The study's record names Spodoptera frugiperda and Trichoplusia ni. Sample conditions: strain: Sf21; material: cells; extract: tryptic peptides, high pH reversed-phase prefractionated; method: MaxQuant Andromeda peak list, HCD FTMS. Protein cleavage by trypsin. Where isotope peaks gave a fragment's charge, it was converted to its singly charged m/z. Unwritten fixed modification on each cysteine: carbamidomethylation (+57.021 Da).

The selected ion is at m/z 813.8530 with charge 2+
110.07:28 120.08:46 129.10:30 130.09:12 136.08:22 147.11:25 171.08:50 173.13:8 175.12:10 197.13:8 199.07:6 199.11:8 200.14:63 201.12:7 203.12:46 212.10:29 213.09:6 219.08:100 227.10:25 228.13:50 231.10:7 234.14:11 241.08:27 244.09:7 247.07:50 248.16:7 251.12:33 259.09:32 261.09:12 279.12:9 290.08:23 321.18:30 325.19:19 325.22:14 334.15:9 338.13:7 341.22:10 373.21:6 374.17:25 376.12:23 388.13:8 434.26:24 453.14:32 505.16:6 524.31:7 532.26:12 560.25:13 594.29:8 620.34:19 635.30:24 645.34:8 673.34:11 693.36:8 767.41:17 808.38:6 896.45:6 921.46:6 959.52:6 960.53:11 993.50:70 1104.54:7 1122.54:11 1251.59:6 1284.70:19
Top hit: DMEEEPEFWLSSK
Probability correct: 99%
PTMs: none
Bond coverage: 11 of 12
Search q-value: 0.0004
Neutral mass: 1625.691 Da
Ion assignments: 120.08 = immonium F, 129.10 = y1-H2O, 130.09 = y1-NH3, 147.11 = y1, 219.08 = a2, 234.14 = y2, 247.07 = b2, 321.18 = y3, 374.17 = int. PEF, 376.12 = b3, 388.13 = int. EEE, 434.26 = y4, 505.16 = b4, 560.25 = int. PEFW, 620.34 = y5, 673.34 = int. PEFWL, 767.41 = y6, 896.45 = y7, 993.50 = y8, 1104.54 = y9-H2O, 1122.54 = y9, 1251.59 = y10